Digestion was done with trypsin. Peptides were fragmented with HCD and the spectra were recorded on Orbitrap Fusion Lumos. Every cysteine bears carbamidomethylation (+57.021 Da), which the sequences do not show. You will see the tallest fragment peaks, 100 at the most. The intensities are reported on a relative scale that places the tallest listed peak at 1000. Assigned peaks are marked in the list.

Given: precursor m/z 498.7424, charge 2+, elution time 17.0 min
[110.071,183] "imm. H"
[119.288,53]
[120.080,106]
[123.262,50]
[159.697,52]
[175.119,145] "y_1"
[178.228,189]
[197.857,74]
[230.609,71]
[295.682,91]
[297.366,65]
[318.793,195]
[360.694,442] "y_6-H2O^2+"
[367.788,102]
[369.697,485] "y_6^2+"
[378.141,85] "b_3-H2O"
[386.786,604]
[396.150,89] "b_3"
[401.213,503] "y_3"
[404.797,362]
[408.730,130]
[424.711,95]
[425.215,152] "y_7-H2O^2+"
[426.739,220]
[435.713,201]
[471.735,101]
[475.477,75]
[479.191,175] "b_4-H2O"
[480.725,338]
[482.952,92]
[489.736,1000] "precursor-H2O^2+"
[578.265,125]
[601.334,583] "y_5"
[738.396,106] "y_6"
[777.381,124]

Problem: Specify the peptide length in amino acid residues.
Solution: 8 residues.

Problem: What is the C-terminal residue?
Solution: Arginine (R).

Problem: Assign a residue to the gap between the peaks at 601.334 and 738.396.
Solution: The match is histidine (H): gap 137.062, residue mass 137.059.

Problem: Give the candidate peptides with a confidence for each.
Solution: EEHTVPER, 95%

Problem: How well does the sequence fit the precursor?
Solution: The theoretical m/z is 498.7409, which gives an error of +3.0 ppm.